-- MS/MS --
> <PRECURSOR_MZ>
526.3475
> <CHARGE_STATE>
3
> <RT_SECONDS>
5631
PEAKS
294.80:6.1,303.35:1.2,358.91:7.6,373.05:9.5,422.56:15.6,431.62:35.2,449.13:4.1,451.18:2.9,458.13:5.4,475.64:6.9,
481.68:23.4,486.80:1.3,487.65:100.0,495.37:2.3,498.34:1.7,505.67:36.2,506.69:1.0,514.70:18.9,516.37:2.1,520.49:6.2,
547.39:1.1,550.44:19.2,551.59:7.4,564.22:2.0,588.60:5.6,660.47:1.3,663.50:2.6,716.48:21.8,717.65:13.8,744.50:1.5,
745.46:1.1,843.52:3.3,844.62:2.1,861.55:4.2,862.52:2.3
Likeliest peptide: (+304.21)-GILQPTLK(+304.21)V 99%
Explained intensity: 46%; Protein's organism: Mus musculus; Observed mass: 1576.021 Da; Order not shown by the fragments: G1-L3, P5-T6, K8-V9
Ions assigned:
550.44 → y2
663.50 → y3
861.55 → y5
431.62 → y5^2
495.37 → y6^2
716.48 → b4
358.91 → b4^2
514.70 → b7^2
422.56 → y5-H2O^2
505.67 → b7-H2O^2
551.59 → y2 iso1
862.52 → y5 iso1

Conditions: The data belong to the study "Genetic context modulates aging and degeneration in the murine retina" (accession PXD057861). The analysed material came from Mus musculus. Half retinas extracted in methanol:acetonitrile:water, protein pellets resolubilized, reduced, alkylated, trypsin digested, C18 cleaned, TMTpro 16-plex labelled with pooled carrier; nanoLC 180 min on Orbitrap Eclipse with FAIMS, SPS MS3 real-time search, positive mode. Sample conditions: material: retina; mixed conditions: nine mouse strains at 4, 12 and 18 months, both sexes, plus pooled carrier channel. Protease for the digest: trypsin. Acquisition: CID on Orbitrap Eclipse. Fragment masses are of low resolution, good to about 0.5 m/z.